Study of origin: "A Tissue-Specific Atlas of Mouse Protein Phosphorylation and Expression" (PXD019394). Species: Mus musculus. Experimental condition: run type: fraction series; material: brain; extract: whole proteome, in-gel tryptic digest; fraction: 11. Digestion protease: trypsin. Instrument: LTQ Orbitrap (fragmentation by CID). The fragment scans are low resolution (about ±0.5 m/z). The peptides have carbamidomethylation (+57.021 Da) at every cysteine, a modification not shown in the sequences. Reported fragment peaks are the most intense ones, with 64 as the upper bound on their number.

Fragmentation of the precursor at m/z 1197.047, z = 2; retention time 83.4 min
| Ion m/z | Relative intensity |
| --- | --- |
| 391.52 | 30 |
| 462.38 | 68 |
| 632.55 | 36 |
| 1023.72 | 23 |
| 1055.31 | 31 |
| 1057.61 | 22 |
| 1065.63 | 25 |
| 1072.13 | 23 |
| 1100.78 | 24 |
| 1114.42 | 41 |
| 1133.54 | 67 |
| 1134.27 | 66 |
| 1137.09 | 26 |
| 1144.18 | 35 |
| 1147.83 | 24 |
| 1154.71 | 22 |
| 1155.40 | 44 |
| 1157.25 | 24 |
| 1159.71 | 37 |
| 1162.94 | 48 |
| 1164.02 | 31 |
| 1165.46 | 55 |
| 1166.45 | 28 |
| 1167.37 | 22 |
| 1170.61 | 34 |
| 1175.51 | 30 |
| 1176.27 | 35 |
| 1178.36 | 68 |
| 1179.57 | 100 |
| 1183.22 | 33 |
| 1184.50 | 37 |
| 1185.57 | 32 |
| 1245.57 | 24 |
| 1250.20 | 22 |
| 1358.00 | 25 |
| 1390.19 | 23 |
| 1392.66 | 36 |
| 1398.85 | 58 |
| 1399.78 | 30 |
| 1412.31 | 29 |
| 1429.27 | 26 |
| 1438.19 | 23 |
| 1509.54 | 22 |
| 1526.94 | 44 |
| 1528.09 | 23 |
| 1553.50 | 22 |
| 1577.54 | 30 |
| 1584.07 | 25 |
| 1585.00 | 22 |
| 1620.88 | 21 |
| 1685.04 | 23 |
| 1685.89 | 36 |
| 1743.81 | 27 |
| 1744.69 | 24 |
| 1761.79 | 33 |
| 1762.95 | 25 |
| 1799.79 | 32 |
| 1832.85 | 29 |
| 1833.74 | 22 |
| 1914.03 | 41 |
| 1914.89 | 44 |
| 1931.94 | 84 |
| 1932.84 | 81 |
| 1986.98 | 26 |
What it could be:
#1 IDMYADGTQDLM(ox)M(ox)MIAVAPFK	75%
#2 IDMYADGTQDLM(ox)MM(ox)IAVAPFK	20%
Localization is not certain.
Measured neutral mass: 2392.079 Da
Peaks accounted for for the first candidate: 391.52 y3 | 462.38 y4 | 632.55 y6 | 1023.72 y9 | 1170.61 y10 | 1398.85 y12 | 1399.78 y12 isotope | 1526.94 y13 | 1528.09 y13 isotope | 1685.04 y15 | 1743.81 b15-H2O | 1744.69 b15-H2O isotope | 1761.79 b15 | 1762.95 b15 isotope | 1799.79 y16 | 1832.85 b16 | 1833.74 b16 isotope | 1931.94 b17 | 1932.84 b17 isotope